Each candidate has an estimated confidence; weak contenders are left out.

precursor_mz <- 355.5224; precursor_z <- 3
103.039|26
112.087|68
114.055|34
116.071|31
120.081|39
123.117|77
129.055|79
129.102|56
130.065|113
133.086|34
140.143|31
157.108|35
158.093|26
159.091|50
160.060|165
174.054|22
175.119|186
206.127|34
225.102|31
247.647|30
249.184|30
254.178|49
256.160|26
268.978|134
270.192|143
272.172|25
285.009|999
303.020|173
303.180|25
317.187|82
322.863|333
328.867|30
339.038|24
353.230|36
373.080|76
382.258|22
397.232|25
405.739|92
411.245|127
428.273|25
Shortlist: {"RLT(+79.97)WPRR": 0.99}
Formula: C44H74N17O12P | Theoretical neutral mass: 1063.5440 Da | Precursor mass error: +1.2 ppm | Bond coverage: 3 of 6 | From protein: Breakpoint cluster region protein (BCR, P11274) | Protein positions: 308-314 | Protein's organism: Homo sapiens
Ions assigned: 175.119 = y1, 428.273 = y3, 270.192 = b2, 157.108 = y1-18, 158.093 = y1-17, 411.245 = y3-17, 206.127 = y3-17(2+), 405.739 = y6-98(2+), 353.230 = b3-98, 322.863 = parent-98(3+), 112.087 = imm. R-17, 159.091 = imm. W

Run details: This one is from Homo sapiens. Recorded for this sample: health: multiple myeloma; strain: AMO-1; extract: phosphopeptide enrichment (Fe3+-IMAC). Proteins were digested with trypsin. The peptide ions were fragmented by HCD; the mass spectrometer was Q Exactive Plus.